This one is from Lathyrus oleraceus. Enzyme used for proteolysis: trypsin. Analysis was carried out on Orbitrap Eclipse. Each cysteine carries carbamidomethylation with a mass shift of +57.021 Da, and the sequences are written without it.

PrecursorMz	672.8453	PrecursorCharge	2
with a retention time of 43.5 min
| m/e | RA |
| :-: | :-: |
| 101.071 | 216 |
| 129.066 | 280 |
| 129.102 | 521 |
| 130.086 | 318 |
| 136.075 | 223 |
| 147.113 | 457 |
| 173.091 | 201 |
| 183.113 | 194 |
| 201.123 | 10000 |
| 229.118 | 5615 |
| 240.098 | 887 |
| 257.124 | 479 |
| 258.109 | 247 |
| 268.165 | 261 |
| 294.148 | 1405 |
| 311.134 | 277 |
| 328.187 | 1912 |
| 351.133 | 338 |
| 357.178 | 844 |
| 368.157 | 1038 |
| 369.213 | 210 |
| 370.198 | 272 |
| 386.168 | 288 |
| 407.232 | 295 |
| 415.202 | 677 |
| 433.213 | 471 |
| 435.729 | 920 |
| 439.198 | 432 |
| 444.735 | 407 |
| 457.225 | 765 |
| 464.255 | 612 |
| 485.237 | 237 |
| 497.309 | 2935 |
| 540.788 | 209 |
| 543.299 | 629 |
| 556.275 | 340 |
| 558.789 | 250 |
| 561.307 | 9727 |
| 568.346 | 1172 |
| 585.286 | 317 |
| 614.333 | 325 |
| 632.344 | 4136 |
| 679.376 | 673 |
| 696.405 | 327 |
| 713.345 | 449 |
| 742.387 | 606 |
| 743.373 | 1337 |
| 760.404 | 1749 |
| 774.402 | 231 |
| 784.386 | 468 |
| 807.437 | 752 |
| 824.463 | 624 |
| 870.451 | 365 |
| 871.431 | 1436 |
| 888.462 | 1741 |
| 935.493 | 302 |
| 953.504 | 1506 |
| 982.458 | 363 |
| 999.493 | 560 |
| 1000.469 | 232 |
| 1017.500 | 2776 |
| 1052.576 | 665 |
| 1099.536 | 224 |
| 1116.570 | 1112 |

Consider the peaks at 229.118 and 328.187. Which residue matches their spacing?
The gap equals 99.069 and corresponds to valine (V), which has a residue mass of 99.068.

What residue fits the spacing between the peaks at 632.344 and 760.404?
The peaks are 128.060 apart, matching glutamine (Q) with residue mass 128.059.

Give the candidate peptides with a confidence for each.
{"DIVEQQAPGLM(ox)K": "99%"}

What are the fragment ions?
201.123 a2, 561.307 y5, 229.118 b2, 632.344 y6, 497.309 y5-CH4SO, 1017.500 y9, 328.187 b3, 760.404 y7, 888.462 y8, 953.504 y9-CH4SO, 871.431 y8-NH3, 294.148 y2, 743.373 y7-NH3, 568.346 y6-CH4SO, 1116.570 y10, 368.157 int. EQQ-H2O, 240.098 int. EQ-H2O, 357.178 int. VEQ, 457.225 b4, 415.202 int. PGLM(ox), 1052.576 y10-CH4SO, 824.463 y8-CH4SO, 464.255 y4, 999.493 y9-H2O, 129.102 y1-H2O, 257.124 int. QQ, 784.386 b7, 147.113 y1, 713.345 b6, 444.735 y8²⁺, 696.405 y7-CH4SO, 130.086 y1-NH3, 585.286 b5, 407.232 y3, 386.168 int. EQQ, 268.165 int. PGL, 558.789 y10²⁺, 258.109 int. EQ, 485.237 int. VEQQ, 1000.469 y9-NH3, 1099.536 y10-NH3, 101.071 immonium Q